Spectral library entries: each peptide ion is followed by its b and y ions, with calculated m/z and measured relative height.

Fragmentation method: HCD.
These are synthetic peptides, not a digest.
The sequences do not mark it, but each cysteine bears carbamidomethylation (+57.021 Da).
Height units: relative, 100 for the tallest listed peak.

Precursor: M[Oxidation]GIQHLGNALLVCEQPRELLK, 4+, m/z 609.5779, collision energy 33
  147.113 (36) y1
  187.144 (5) y3(2+)
  205.064 (9) b2
  260.197 (16) y2
  292.136 (4) b5(2+)
  318.148 (15) b3
  348.679 (4) b6(2+)
  373.281 (5) y3
  377.189 (4) b7(2+)
  424.564 (4) y10(3+)
  434.211 (23) b8(2+)
  446.207 (3) b4
  462.259 (4) y11(3+)
  469.729 (32) b9(2+)
  506.793 (5) y8(2+)
  526.271 (6) b10(2+)
  582.813 (3) b11(2+)
  583.266 (9) b5
  586.808 (62) y9(2+)
  636.342 (86) y10(2+)
  664.035 (5) y17(3+)
  692.884 (100) y11(2+)
  749.427 (27) y12(2+)
  753.371 (5) b7
  755.477 (27) y6
  763.423 (15) y20(3+)
  784.945 (15) y13(2+)
  841.967 (8) y14(2+)
  867.414 (8) b8
  870.477 (24) y15(2+)
  883.536 (9) y7
  927.019 (7) y16(2+)
  938.451 (18) b9
  995.549 (4) y17(2+)
  1012.579 (12) y8
  1051.535 (8) b10
  1172.609 (21) y9
  1271.678 (7) y10

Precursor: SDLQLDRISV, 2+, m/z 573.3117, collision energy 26
  118.086 (8) y1
  203.066 (17) b2
  205.118 (41) y2
  316.150 (23) b3
  318.202 (3) y3
  414.714 (10) b7(2+)
  415.740 (8) y7(2+)
  444.209 (19) b4
  471.256 (5) b8(2+)
  472.282 (20) y8(2+)
  474.303 (11) y4
  514.772 (11) b9(2+)
  557.293 (8) b5
  589.330 (48) y5
  672.320 (1) b6
  702.414 (100) y6
  828.421 (22) b7
  830.473 (63) y7
  941.505 (39) b8
  943.557 (15) y8
  1028.537 (11) b9
  1058.584 (1) y9

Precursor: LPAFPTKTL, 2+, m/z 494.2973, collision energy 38
  132.102 (14) y1
  211.144 (44) b2
  233.150 (31) y2
  280.176 (8) y5(2+)
  282.181 (28) b3
  353.710 (4) y6(2+)
  361.245 (44) y3
  428.750 (3) b8(2+)
  429.250 (18) b4
  437.755 (12) y8(2+)
  462.292 (14) y4
  526.302 (1) b5
  559.345 (100) y5
  627.350 (2) b6
  706.413 (36) y6
  755.445 (1) b7
  777.451 (12) y7
  856.493 (1) b8
  874.503 (6) y8

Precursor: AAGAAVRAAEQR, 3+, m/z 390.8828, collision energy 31
  143.081 (10) b2
  175.119 (5) y1
  200.103 (5) b3
  271.140 (1) b4
  299.177 (1) b7(2+)
  303.178 (13) y2
  365.701 (1) y6(2+)
  370.214 (1) b9(2+)
  415.236 (3) y7(2+)
  432.220 (1) y3
  450.754 (11) y8(2+)
  486.273 (8) y9(2+)
  503.257 (2) y4
  514.783 (100) y10(2+)
  550.302 (33) y11(2+)
  574.294 (4) y5
  597.347 (1) b7
  668.384 (1) b8
  730.395 (1) y6

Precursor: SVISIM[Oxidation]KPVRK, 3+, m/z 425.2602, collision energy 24
  147.113 (1) y1
  187.108 (13) b2
  300.192 (1) b3
  387.736 (3) y6(2+)
  444.278 (5) y7(2+)
  487.794 (26) y8(2+)
  499.335 (4) y4
  544.336 (100) y9(2+)
  593.871 (2) y10(2+)
  627.430 (1) y5
  774.465 (1) y6
  887.549 (1) y7

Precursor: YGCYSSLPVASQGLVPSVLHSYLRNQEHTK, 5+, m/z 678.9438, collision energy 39
  147.113 (23) y1
  221.092 (11) b2
  248.160 (29) y2
  381.123 (51) b3
  385.219 (31) y3
  471.573 (5) y11(3+)
  514.262 (7) y4
  542.290 (3) y13(3+)
  544.186 (6) b4
  571.301 (7) y14(3+)
  603.652 (28) y15(3+)
  638.326 (15) y10(2+)
  642.321 (6) y5
  706.855 (36) y11(2+)
  718.250 (10) b6
  756.363 (9) y6
  763.397 (22) y12(2+)
  812.931 (10) y13(2+)
  831.334 (23) b7
  856.447 (26) y14(2+)
  904.974 (100) y15(2+)
  912.465 (8) y7
  954.508 (11) y16(2+)
  1025.549 (7) y8
  1039.561 (10) y18(2+)
  1188.612 (9) y9
  1275.644 (25) y10
  1412.703 (16) y11
  1525.787 (6) y12
  1808.940 (4) y15

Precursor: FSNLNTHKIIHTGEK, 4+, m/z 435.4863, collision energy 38
  147.113 (100) y1
  167.092 (5) y3(2+)
  235.108 (10) b2
  276.155 (12) y2
  286.145 (10) y5(2+)
  333.177 (40) y3
  349.151 (5) b3
  434.225 (85) y4
  462.235 (4) b4
  464.265 (8) y12(3+)
  531.806 (25) y9(2+)
  571.283 (59) y5
  582.330 (14) y10(2+)
  639.352 (21) y11(2+)
  684.367 (42) y6
  695.894 (7) y12(2+)
  797.452 (39) y7
  925.547 (33) y8
  1062.605 (9) y9

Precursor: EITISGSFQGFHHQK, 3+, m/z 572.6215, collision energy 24
  147.113 (1) y1
  243.134 (6) b2
  275.171 (1) y2
  344.182 (2) b3
  377.193 (1) y6(2+)
  412.230 (1) y3
  441.222 (1) y7(2+)
  514.757 (2) y8(2+)
  544.298 (1) b5
  549.289 (2) y4
  558.273 (3) y9(2+)
  586.783 (27) y10(2+)
  630.299 (100) y11(2+)
  686.841 (22) y12(2+)
  696.358 (1) y5
  737.365 (53) y13(2+)
  753.379 (2) y6
  793.907 (1) y14(2+)
  881.438 (1) y7
  1028.506 (1) y8
  1172.560 (1) y10
  1259.592 (1) y11